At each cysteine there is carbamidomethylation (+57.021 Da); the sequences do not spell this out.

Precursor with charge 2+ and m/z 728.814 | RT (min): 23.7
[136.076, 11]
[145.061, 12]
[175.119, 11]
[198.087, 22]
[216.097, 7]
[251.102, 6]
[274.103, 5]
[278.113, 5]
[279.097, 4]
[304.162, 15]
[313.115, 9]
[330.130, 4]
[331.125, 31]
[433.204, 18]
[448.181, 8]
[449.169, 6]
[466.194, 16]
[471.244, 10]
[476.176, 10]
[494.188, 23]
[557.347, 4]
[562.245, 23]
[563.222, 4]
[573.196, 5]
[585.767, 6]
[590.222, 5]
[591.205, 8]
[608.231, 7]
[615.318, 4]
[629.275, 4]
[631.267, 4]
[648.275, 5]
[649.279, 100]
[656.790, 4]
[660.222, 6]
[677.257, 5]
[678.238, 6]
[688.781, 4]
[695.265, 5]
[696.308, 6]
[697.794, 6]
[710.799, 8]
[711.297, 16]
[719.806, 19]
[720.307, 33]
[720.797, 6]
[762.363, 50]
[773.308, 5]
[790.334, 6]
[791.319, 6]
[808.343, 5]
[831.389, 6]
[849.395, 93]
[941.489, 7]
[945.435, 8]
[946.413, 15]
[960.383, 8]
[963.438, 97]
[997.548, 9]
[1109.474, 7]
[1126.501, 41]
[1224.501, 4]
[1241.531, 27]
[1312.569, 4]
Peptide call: GSADYNSLSEEER
Confidence in the match: 99%
Molecular formula: C58H89N17O27 | Theoretical neutral mass: 1455.6114 Da | Intensity explained: 82% | Bond coverage: 11 of 12 | Neutral mass: 1455.613 Da
Assignments: [(175.119, "y1"), (304.162, "y2"), (433.204, "y3"), (562.245, "y4"), (649.279, "y5"), (762.363, "y6"), (849.395, "y7"), (963.438, "y8"), (1126.501, "y9"), (1241.531, "y10"), (1312.569, "y11"), (656.790, "y11++"), (145.061, "b2"), (216.097, "b3"), (331.125, "b4"), (494.188, "b5"), (608.231, "b6"), (695.265, "b7"), (808.343, "b8"), (631.267, "y5-H2O"), (831.389, "y7-H2O"), (945.435, "y8-H2O"), (946.413, "y8-NH3"), (1109.474, "y9-NH3"), (1224.501, "y10-NH3"), (648.275, "y11-NH3++"), (198.087, "b3-H2O"), (313.115, "b4-H2O"), (476.176, "b5-H2O"), (590.222, "b6-H2O"), (591.205, "b6-NH3"), (677.257, "b7-H2O"), (678.238, "b7-NH3"), (790.334, "b8-H2O"), (791.319, "b8-NH3"), (466.194, "a5"), (719.806, "parent-H2O++"), (251.102, "int. DY-CO"), (274.103, "int. SAD"), (278.113, "int. YN"), (279.097, "int. DY"), (136.076, "imm Y")]

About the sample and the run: Sample conditions: run type: standard. Peptides were fragmented with HCD. Origin: chemical peptide synthesis.